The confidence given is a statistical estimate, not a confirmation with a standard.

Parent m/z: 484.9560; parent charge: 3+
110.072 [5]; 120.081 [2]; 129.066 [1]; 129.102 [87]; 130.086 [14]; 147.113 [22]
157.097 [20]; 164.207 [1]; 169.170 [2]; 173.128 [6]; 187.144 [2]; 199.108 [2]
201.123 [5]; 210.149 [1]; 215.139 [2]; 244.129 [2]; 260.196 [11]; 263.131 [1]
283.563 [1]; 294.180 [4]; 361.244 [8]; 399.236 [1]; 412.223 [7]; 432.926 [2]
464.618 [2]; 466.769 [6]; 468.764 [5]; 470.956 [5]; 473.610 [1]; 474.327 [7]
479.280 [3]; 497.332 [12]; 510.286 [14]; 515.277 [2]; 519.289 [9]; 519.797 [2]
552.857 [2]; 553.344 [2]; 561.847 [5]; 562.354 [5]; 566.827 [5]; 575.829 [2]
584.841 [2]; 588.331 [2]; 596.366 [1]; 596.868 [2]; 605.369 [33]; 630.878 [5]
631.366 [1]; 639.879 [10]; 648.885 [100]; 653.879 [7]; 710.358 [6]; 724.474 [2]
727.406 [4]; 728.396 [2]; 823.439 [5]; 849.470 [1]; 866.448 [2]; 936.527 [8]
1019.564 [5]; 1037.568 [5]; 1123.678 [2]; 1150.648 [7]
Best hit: [+43.0058]-LSSEIRHLLTLK
Confidence: 0.99
Mods: carbamylation on the N-terminus | Calculated monoisotopic mass: 1451.8460 Da | Backbone bonds with an ion: 10 of 11 | Protein: Something about silencing protein 10 (UTP3, Q9NQZ2) | Residues: 318-329 | Measured neutral mass: 1451.846 Da
Explained peaks:
110.072 [5] (Imm-H); 120.081 [2] (unknown); 129.066 [1] (unknown); 129.102 [87] (a1); 130.086 [14] (y1-NH3); 147.113 [22] (y1)
157.097 [20] (b1); 164.207 [1] (unknown); 169.170 [2] (unknown); 173.128 [6] (unknown); 187.144 [2] (int. LT-CO); 199.108 [2] (unknown)
201.123 [5] (unknown); 210.149 [1] (unknown); 215.139 [2] (int. LT); 244.129 [2] (b2); 260.196 [11] (y2); 263.131 [1] (unknown)
283.563 [1] (unknown); 294.180 [4] (unknown); 361.244 [8] (y3); 399.236 [1] (int. EIR); 412.223 [7] (unknown); 432.926 [2] (y11(3+))
464.618 [2] (unknown); 466.769 [6] (unknown); 468.764 [5] (unknown); 470.956 [5] (unknown); 473.610 [1] (unknown); 474.327 [7] (y4)
479.280 [3] (precursor-NH3(3+)); 497.332 [12] (y8(2+)); 510.286 [14] (unknown); 515.277 [2] (unknown); 519.289 [9] (unknown); 519.797 [2] (unknown)
552.857 [2] (unknown); 553.344 [2] (y9-NH3(2+)); 561.847 [5] (y9(2+)); 562.354 [5] (y9(2+) iso1); 566.827 [5] (unknown); 575.829 [2] (unknown)
584.841 [2] (unknown); 588.331 [2] (b10-H2O(2+)); 596.366 [1] (y10-H2O(2+)); 596.868 [2] (y10-H2O(2+) iso1); 605.369 [33] (y10(2+)); 630.878 [5] (unknown)
631.366 [1] (unknown); 639.879 [10] (y11-H2O(2+)); 648.885 [100] (y11(2+)); 653.879 [7] (b11(2+)); 710.358 [6] (unknown); 724.474 [2] (y6)
727.406 [4] (unknown); 728.396 [2] (unknown); 823.439 [5] (unknown); 849.470 [1] (unknown); 866.448 [2] (b7); 936.527 [8] (unknown)
1019.564 [5] (unknown); 1037.568 [5] (unknown); 1123.678 [2] (unknown); 1150.648 [7] (unknown)

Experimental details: The sample was prepared from Homo sapiens. Sample conditions: strain: U2OS; treatment: untreated; time: 0 h; extract: His10-SUMO-2 conjugate purification (denaturing). The protease used was trypsin. The method of fragmentation was HCD.